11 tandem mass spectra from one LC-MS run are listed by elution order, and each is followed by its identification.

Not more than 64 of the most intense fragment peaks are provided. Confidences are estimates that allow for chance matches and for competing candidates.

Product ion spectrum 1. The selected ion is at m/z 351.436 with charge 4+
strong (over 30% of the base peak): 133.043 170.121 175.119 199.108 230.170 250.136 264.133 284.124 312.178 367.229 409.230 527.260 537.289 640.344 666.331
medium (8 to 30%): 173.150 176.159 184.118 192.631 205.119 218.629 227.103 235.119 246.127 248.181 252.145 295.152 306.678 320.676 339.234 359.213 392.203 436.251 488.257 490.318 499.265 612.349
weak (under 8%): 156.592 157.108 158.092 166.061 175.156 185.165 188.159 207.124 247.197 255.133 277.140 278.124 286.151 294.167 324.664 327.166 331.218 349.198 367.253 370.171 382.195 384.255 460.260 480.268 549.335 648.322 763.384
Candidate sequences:
  [TMT6plex]-HC[Carbamidomethyl]LPEGAPHR | confident, 99%
PTMs: a TMT 6/10/11-plex tag on the N-terminus and carbamidomethylation on C2
Formula: C57[13C]4H96N19[15N]O16S
Calculated mass: 1401.7138 Da
Backbone bonds with an ion: 9 of 9
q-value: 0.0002
Marked peaks:
  133.043 imm C(cam)
  156.592 y2 2+
  157.108 y1-H2O
  158.092 y1-NH3
  175.119 y1
  184.118 b1 2+
  199.108 int. PE-CO
  205.119 y3 2+
  207.124 int. PH-CO
  227.103 int. PE
  230.170 cleaved tag
  235.119 int. PH
  255.133 y7 3+
  264.133 b2 2+
  284.124 int. PEG
  294.167 y2-H2O
  295.152 y2-NH3
  312.178 y2
  320.676 b3 2+
  324.664 y6-H2O 2+
  339.234 a1
  367.229 b1
  382.195 y7 2+
  392.203 y3-NH3
  409.230 y3
  480.268 y4
  499.265 a2
  527.260 b2
  537.289 y5
  612.349 a3
  640.344 b3
  648.322 y6-H2O
  666.331 y6
  763.384 y7

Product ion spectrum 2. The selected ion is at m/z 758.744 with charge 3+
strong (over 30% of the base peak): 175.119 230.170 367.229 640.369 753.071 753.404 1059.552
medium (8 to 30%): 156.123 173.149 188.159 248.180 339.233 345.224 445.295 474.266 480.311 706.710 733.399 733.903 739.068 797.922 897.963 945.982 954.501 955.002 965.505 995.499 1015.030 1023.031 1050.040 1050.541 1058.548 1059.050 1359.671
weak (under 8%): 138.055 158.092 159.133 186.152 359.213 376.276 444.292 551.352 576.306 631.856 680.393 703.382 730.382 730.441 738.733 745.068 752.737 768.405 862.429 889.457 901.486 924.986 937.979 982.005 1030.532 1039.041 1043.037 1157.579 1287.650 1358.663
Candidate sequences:
  [TMT6plex]-HIAEEADRK[TMT6plex]YEEVAR | confident, 99%
PTMs: a TMT 6/10/11-plex tag on the N-terminus and a TMT 6/10/11-plex tag on K9
Formula: C93[13C]8H162N26[15N]2O31
Calculated mass: 2273.2170 Da
Backbone bonds with an ion: 11 of 14
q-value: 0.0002
Marked peaks:
  158.092 y1-NH3
  175.119 y1
  230.170 cleaved tag
  339.233 a1
  345.224 y3
  367.229 b1
  474.266 y4
  480.311 b2
  551.352 b3
  576.306 b8 2+
  631.856 y8-NH3 2+
  640.369 y8 2+
  680.393 b4
  733.399 y10 2+
  733.903 y10 2+ isotope
  752.737 p-H2O 3+
  753.071 p-NH3 3+
  753.404 p-NH3 3+ isotope
  797.922 y11 2+
  889.457 y13-NH3 2+
  897.963 y13 2+
  945.982 y14-NH3 2+
  954.501 y14 2+
  955.002 y14 2+ isotope
  965.505 b12 2+
  995.499 b7
  1015.030 b13 2+

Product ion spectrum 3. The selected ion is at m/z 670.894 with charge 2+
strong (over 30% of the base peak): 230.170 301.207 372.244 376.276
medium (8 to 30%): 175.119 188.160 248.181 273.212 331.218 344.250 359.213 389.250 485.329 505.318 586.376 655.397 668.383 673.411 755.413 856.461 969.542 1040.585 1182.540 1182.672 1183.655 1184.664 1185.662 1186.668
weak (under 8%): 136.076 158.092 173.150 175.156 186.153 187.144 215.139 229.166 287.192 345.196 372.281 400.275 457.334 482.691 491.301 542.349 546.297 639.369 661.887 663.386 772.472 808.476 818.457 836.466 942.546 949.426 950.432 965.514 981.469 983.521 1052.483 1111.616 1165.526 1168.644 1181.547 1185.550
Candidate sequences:
  [TMT6plex]-AAITSYEK[TMT6plex] | confident, 99%
PTMs: a TMT 6/10/11-plex tag on the N-terminus and a TMT 6/10/11-plex tag on K8
Formula: C55[13C]8H103N11[15N]2O18
Calculated mass: 1339.7753 Da
Backbone bonds with an ion: 7 of 7
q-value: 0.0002
Marked peaks:
  136.076 imm Y
  187.144 int. IT-CO
  215.139 int. IT
  230.170 cleaved tag
  273.212 a1
  301.207 b1
  344.250 a2
  372.244 b2
  376.276 y1
  457.334 a3
  485.329 b3
  505.318 y2
  586.376 b4
  655.397 b5-H2O
  661.887 p-H2O 2+
  668.383 y3
  673.411 b5
  755.413 y4
  808.476 a6
  818.457 b6-H2O
  836.466 b6
  856.461 y5
  965.514 b7
  969.542 y6
  1040.585 y7

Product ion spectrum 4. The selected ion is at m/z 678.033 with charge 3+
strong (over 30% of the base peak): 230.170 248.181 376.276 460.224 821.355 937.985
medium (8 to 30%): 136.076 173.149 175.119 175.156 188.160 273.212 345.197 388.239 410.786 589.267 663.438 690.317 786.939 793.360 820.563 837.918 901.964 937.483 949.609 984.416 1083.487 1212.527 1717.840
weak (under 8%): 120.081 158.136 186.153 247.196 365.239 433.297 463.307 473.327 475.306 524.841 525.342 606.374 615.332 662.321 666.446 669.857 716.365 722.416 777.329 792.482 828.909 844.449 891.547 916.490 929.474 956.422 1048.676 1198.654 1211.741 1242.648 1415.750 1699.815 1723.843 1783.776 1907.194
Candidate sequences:
  [TMT6plex]-DDETMYVESK[TMT6plex]K[TMT6plex] | confident, 99%
PTMs: a TMT 6/10/11-plex tag on the N-terminus, a TMT 6/10/11-plex tag on K10 and a TMT 6/10/11-plex tag on K11
Formula: C80[13C]12H149N16[15N]3O29S
Calculated mass: 2031.0803 Da
Backbone bonds with an ion: 9 of 10
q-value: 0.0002
Marked peaks:
  136.076 imm Y
  230.170 cleaved tag
  345.197 b1
  376.276 y1
  410.786 y3 2+
  460.224 b2
  475.306 y4 2+
  524.841 y5 2+
  525.342 y5 2+ isotope
  589.267 b3
  606.374 y6 2+
  662.321 a4
  690.317 b4
  722.416 y8 2+
  786.939 y9 2+
  793.360 a5
  820.563 y3
  821.355 b5
  828.909 b10 2+
  844.449 y10 2+
  949.609 y4
  956.422 a6
  984.416 b6
  1048.676 y5
  1083.487 b7
  1211.741 y6
  1212.527 b8

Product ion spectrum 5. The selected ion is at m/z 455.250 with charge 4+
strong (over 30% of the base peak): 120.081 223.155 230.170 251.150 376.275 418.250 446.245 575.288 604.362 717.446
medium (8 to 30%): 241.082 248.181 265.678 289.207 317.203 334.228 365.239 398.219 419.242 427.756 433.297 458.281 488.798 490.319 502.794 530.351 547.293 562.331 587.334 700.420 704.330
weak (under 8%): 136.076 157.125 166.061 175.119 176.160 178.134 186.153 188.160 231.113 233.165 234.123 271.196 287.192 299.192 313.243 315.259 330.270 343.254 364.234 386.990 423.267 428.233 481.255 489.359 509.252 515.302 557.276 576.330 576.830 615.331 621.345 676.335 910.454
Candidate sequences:
  [TMT6plex]-SEEEFIHINNK[TMT6plex] | confident, 99%
PTMs: a TMT 6/10/11-plex tag on the N-terminus and a TMT 6/10/11-plex tag on K11
Formula: C75[13C]8H130N18[15N]2O25
Calculated mass: 1816.9725 Da
Backbone bonds with an ion: 9 of 10
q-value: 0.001
Marked peaks:
  120.081 imm F
  223.155 int. IH-CO
  230.170 cleaved tag
  251.150 int. IH
  289.207 a1
  317.203 b1
  364.234 int. IHI
  376.275 y1
  398.219 int. FIH
  418.250 a2
  419.242 y5-NH3 2+
  427.756 y5 2+
  428.233 b2-H2O
  446.245 b2
  490.319 y2
  547.293 a3
  557.276 b3-H2O
  575.288 b3
  587.334 y3-NH3
  604.362 y3
  676.335 a4
  700.420 y4-NH3
  704.330 b4
  717.446 y4

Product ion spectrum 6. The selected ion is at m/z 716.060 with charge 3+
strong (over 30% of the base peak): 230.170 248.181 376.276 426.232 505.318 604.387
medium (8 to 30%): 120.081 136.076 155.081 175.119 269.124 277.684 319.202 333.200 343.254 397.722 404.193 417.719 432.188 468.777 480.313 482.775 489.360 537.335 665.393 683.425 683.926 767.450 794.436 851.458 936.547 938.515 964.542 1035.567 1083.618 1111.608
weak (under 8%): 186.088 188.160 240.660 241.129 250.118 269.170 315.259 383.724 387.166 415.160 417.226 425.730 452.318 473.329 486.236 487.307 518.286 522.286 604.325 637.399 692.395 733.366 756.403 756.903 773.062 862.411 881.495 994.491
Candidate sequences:
  [TMT6plex]-LHGQEGLFPGNYVEK[TMT6plex] | confident, 99%
PTMs: a TMT 6/10/11-plex tag on the N-terminus and a TMT 6/10/11-plex tag on K15
Formula: C93[13C]8H154N22[15N]2O27
Calculated mass: 2145.1624 Da
Backbone bonds with an ion: 14 of 14
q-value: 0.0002
Marked peaks:
  120.081 imm F
  136.076 imm Y
  155.081 int. PG
  186.088 int. GQ
  230.170 cleaved tag
  240.660 b2 2+
  269.124 int. PGN
  269.170 b3 2+
  315.259 a1
  333.200 b4 2+
  343.254 b1
  376.276 y1
  397.722 b5 2+
  417.226 b6-H2O 2+
  417.719 b6-NH3 2+
  426.232 b6 2+
  432.188 int. PGNY
  452.318 a2
  480.313 b2
  482.775 b7 2+
  487.307 y2-H2O
  505.318 y2
  518.286 y7 2+
  537.335 b3
  604.387 y3
  637.399 a4
  665.393 b4
  767.450 y4
  794.436 b5
  851.458 b6
  881.495 y5
  936.547 a7
  938.515 y6
  964.542 b7
  1035.567 y7
  1083.618 a8
  1111.608 b8

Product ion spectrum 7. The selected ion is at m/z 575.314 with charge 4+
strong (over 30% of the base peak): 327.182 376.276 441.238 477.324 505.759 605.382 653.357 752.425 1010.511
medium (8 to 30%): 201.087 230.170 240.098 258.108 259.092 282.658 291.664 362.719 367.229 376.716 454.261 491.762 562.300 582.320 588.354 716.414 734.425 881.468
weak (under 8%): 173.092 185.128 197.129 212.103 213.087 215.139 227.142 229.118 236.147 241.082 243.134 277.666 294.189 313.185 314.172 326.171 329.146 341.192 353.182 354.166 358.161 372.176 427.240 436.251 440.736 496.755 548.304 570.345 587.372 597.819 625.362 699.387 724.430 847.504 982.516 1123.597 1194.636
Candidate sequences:
  [TMT6plex]-HSQAVEELAEQLEQTK[TMT6plex] | confident, 99%
PTMs: a TMT 6/10/11-plex tag on the N-terminus and a TMT 6/10/11-plex tag on K16
Formula: C93[13C]8H166N24[15N]2O34
Calculated mass: 2297.2269 Da
Backbone bonds with an ion: 14 of 15
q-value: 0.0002
Marked peaks:
  173.092 int. AE-CO
  185.128 int. LA
  201.087 int. AE
  215.139 int. EL-CO
  229.118 int. VE
  230.170 cleaved tag
  240.098 int. EQ-H2O
  241.082 int. EE-H2O
  243.134 int. EL
  258.108 int. EQ
  259.092 int. EE
  282.658 b3-H2O 2+
  291.664 b3 2+
  294.189 y3-H2O 2+
  314.172 int. ELA
  327.182 b4 2+
  329.146 int. AEQ
  354.166 int. EEL-H2O
  358.161 int. VEE
  367.229 b1
  372.176 int. EEL
  376.276 y1
  376.716 b5 2+
  436.251 b2-H2O
  441.238 b6 2+
  454.261 b2
  477.324 y2
  496.755 b7-H2O 2+
  505.759 b7 2+
  562.300 b8 2+
  582.320 b3
  587.372 y3-H2O
  588.354 y3-NH3
  597.819 b9 2+
  605.382 y3
  625.362 a4
  653.357 b4
  716.414 y4-H2O
  724.430 a5
  734.425 y4
  752.425 b5
  847.504 y5
  881.468 b6
  982.516 a7
  1010.511 b7
  1123.597 b8
  1194.636 b9

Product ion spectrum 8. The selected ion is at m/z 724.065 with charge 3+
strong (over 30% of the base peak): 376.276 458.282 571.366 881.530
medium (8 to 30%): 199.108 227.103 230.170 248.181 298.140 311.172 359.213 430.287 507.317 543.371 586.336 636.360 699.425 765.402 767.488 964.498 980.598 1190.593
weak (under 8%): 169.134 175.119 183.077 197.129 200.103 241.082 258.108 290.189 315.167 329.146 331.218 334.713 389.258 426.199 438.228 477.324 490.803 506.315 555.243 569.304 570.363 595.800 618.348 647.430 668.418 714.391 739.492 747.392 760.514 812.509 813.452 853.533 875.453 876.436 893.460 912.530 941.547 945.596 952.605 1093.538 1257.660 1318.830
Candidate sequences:
  [TMT6plex]-EVIPVNVPEAQEEMK[TMT6plex] | confident, 99%
PTMs: a TMT 6/10/11-plex tag on the N-terminus and a TMT 6/10/11-plex tag on K15
Formula: C90[13C]8H162N20[15N]2O30S
Calculated mass: 2169.1757 Da
Backbone bonds with an ion: 14 of 14
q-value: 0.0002
Marked peaks:
  169.134 int. PV-CO
  197.129 int. PV
  199.108 int. PE-CO
  200.103 int. AQ
  227.103 int. PE
  230.170 cleaved tag
  258.108 int. QE
  298.140 int. PEA
  311.172 int. PVN
  329.146 int. EAQ
  331.218 a1
  359.213 b1
  376.276 y1
  426.199 int. PEAQ
  430.287 a2
  438.228 y5-H2O 2+
  458.282 b2
  507.317 y2
  543.371 a3
  555.243 int. PEAQE
  571.366 b3
  595.800 y8 2+
  618.348 y3-H2O
  636.360 y3
  668.418 b4
  739.492 a5
  747.392 y4-H2O
  765.402 y4
  767.488 b5
  853.533 a6
  875.453 y5-H2O
  876.436 y5-NH3
  881.530 b6
  893.460 y5
  952.605 a7
  964.498 y6
  980.598 b7
  1093.538 y7
  1190.593 y8

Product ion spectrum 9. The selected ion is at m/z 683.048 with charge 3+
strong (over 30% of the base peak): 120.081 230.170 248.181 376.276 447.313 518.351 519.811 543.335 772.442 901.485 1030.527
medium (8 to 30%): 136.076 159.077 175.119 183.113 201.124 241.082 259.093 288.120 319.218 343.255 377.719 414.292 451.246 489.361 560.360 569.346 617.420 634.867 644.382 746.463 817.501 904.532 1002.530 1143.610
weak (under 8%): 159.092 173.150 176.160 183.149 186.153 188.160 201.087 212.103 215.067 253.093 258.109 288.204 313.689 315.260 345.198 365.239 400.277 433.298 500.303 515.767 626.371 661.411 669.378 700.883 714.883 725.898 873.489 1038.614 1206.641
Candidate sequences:
  [TMT6plex]-LAETQEEISAEVAAK[TMT6plex] | confident, 99%
PTMs: a TMT 6/10/11-plex tag on the N-terminus and a TMT 6/10/11-plex tag on K15
Formula: C83[13C]8H153N19[15N]2O31
Calculated mass: 2046.1250 Da
Backbone bonds with an ion: 14 of 14
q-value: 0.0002
Marked peaks:
  159.077 int. SA
  183.113 int. IS-H2O
  201.087 int. AE
  201.124 int. IS
  230.170 cleaved tag
  241.082 int. EE-H2O
  258.109 int. QE
  259.093 int. EE
  288.120 int. SAE
  315.260 a1
  343.255 b1
  376.276 y1
  414.292 b2
  447.313 y2
  500.303 y8-H2O 2+
  518.351 y3
  543.335 b3
  617.420 y4
  626.371 b4-H2O
  644.382 b4
  746.463 y5
  772.442 b5
  817.501 y6
  873.489 a6
  901.485 b6
  904.532 y7
  1002.530 a7
  1030.527 b7
  1143.610 b8

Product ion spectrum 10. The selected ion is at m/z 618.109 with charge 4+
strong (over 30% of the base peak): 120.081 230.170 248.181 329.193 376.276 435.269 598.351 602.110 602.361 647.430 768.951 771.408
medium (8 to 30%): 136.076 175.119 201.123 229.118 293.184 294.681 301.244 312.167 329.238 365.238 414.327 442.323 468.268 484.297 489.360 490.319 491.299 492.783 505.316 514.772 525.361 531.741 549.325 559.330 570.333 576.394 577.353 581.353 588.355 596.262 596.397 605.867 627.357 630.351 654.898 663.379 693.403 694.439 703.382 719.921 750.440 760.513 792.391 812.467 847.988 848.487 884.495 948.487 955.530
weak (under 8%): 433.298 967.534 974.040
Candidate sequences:
  [TMT6plex]-VIM[Oxidation]ATNRIDILDSALLRPGR | confident, 99%
PTMs: a TMT 6/10/11-plex tag on the N-terminus and oxidation on M3
Formula: C104[13C]4H190N31[15N]O31S
Calculated mass: 2468.4100 Da
Backbone bonds with an ion: 11 of 19
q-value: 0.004
Marked peaks:
  175.119 y1
  230.170 cleaved tag
  301.244 a1
  312.167 y3-NH3
  329.193 y3
  329.238 b1
  414.327 a2
  435.269 y8 2+
  442.323 b2
  468.268 y4-NH3
  492.783 y9 2+
  525.361 b3-CH4SO
  549.325 y10 2+
  570.333 y15 3+
  581.353 y5-NH3
  596.397 b4-CH4SO
  602.110 p-CH4SO 4+
  602.361 p-CH4SO 4+ isotope
  605.867 y11 2+
  630.351 b9 2+
  663.379 y12 2+
  694.439 y6-NH3
  719.921 y13 2+
  967.534 y9-NH3
Likely also present: [TMT6plex]-ELSPDIAHLASLK[TMT6plex] (3+), giving y1 376.276, y2 489.360, b3 559.330, y3 576.394, y4 647.430, y5 760.513, b5 771.408, b6 884.495, b7 955.530

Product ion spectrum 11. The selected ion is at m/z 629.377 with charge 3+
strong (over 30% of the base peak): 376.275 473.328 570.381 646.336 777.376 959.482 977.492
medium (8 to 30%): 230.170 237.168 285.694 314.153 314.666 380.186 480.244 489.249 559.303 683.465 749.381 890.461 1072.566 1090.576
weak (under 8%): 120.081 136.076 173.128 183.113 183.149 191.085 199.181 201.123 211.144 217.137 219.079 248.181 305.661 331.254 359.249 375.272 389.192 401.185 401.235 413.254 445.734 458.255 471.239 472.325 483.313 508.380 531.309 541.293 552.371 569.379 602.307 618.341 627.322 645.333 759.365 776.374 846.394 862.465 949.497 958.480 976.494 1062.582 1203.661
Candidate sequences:
  [TMT6plex]-GNGTSMISLIIPPK[TMT6plex] | confident, 99%
PTMs: a TMT 6/10/11-plex tag on the N-terminus and a TMT 6/10/11-plex tag on K14
Formula: C79[13C]8H150N18[15N]2O23S
Calculated mass: 1885.1113 Da
Backbone bonds with an ion: 12 of 13
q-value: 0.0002
Marked peaks:
  173.128 int. IS-CO
  183.113 int. IS-H2O
  183.149 int. IP-CO
  191.085 int. SM-CO
  201.123 int. IS
  211.144 int. IP
  219.079 int. SM
  230.170 cleaved tag
  237.168 y2 2+
  285.694 y3 2+
  359.249 y1-NH3
  376.275 y1
  401.235 b2
  458.255 b3
  473.328 y2
  531.309 a4
  541.293 b4-H2O
  552.371 y3-H2O
  559.303 b4
  570.381 y3
  618.341 a5
  646.336 b5
  683.465 y4
  749.381 a6
  759.365 b6-H2O
  777.376 b6
  862.465 a7
  890.461 b7
  949.497 a8
  959.482 b8-H2O
  977.492 b8
  1062.582 a9
  1072.566 b9-H2O
  1090.576 b9
  1203.661 b10

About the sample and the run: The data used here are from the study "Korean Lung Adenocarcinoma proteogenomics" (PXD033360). The sample analysed here came from Homo sapiens. The peptides come from proteins digested with trypsin. Instrument and fragmentation method: Q Exactive, HCD.